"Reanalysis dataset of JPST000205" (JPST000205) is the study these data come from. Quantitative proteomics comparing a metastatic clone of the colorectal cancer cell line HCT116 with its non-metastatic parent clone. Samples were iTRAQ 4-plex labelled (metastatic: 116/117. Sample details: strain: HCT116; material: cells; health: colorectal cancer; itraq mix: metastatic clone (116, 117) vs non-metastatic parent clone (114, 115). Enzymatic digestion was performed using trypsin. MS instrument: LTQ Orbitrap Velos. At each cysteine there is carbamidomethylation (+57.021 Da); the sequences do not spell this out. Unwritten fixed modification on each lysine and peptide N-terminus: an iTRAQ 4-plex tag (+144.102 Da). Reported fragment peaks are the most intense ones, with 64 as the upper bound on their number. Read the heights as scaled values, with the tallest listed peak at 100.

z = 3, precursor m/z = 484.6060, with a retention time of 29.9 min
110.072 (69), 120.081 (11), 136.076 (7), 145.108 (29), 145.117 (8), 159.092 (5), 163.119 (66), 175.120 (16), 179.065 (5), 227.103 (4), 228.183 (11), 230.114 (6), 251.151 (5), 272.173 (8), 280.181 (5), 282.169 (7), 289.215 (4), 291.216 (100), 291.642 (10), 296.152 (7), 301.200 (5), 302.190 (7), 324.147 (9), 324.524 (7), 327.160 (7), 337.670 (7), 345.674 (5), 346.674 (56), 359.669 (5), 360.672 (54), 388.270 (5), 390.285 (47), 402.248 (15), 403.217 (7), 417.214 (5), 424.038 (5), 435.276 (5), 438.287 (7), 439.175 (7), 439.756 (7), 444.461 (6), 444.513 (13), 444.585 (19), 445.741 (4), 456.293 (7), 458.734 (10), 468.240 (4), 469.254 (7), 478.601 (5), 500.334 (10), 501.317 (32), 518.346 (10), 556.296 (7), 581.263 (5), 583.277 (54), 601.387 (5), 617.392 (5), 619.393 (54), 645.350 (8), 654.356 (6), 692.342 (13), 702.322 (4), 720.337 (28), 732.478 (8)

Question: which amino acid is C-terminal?
Lysine [K].

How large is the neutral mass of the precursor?
1450.796 Da [(m/z − 1.00728) × 3].

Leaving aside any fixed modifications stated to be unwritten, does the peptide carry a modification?
Negative.

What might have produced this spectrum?
HWDHLTQVK - 99%

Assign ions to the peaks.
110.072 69 imm. H
120.081 11 ?
136.076 7 ?
145.108 29 ?
145.117 8 ?
159.092 5 imm. W
163.119 66 ?
175.120 16 ?
179.065 5 ?
227.103 4 ?
228.183 11 ?
230.114 6 int TQ
251.151 5 int HL
272.173 8 ?
280.181 5 ?
282.169 7 b1
289.215 4 ?
291.216 100 y1
291.642 10 ?
296.152 7 ?
301.200 5 ?
302.190 7 ?
324.147 9 ?
324.524 7 ?
327.160 7 ?
337.670 7 ?
345.674 5 ?
346.674 56 ?
359.669 5 ?
360.672 54 b4^2
388.270 5 ?
390.285 47 y2
402.248 15 ?
403.217 7 ?
417.214 5 b5^2
424.038 5 ?
435.276 5 y6^2
438.287 7 ?
439.175 7 int WDH
439.756 7 ?
444.461 6 ?
444.513 13 ?
444.585 19 ?
445.741 4 ?
456.293 7 ?
458.734 10 b6-18^2
468.240 4 ?
469.254 7 ?
478.601 5 p-18^3
500.334 10 y3-18
501.317 32 y3-17
518.346 10 y3
556.296 7 ?
581.263 5 ?
583.277 54 b3
601.387 5 y4-18
617.392 5 ?
619.393 54 y4
645.350 8 ?
654.356 6 ?
692.342 13 a4
702.322 4 b4-18
720.337 28 b4
732.478 8 y5

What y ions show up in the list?
y1, y2, y3, y4, y5 and y6.

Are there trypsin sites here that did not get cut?
None present.

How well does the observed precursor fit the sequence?
From the calculated m/z, 484.6048, an error of +2.5 ppm follows.